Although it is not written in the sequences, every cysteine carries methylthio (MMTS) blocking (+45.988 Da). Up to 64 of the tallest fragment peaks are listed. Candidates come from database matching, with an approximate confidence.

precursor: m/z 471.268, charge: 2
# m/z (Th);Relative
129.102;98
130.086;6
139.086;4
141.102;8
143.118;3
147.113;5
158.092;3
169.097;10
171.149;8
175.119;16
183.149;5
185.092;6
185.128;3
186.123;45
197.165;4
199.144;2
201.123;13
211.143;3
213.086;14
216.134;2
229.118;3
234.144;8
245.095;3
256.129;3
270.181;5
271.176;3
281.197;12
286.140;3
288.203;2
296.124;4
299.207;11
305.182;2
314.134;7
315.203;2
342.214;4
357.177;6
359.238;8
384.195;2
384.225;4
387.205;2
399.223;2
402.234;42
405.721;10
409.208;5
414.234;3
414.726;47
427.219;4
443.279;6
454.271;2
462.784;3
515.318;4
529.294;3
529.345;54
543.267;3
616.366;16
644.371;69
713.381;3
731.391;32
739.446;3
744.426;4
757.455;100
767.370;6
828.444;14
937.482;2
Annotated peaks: 147.113 y1 +K, 234.144 y2 +S, 305.182 y3 +A, 402.234 y4 +P, 515.318 y5 +L, 616.366 y6 +T, 731.391 y7 +D, 828.444 y8 +P, 414.726 y8^2, 211.143 b2 +LP, 427.219 b4 +DT, 129.102 y1-H2O, 130.086 y1-NH3, 216.134 y2-H2O, 384.225 y4-H2O, 713.381 y7-H2O, 405.721 y8-H2O^2, 409.208 b4-H2O, 183.149 a2, 399.223 a4, 256.129 internal-PAS, 296.124 internal-PDT-H2O, 314.134 internal-PDT
Sequences that fit: {"LPDTLPASK": "secure, 99%"}
Mods: none | Elemental formula: C42H72N10O14 | Calculated monoisotopic mass: 940.5229 Da | Cleavages seen: 8 of 8 | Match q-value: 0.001 | Protein match: CTLH domain-containing protein (AXG93_392s1340, A0A176WRY7) | Location: 816-824 | Taxon: Marchantia polymorpha | Neutral mass: 940.521 Da

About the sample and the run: This sample is of Marchantia polymorpha origin. For digestion, trypsin was used. The peptide ions were fragmented by HCD; the mass spectrometer was Orbitrap Exploris 480.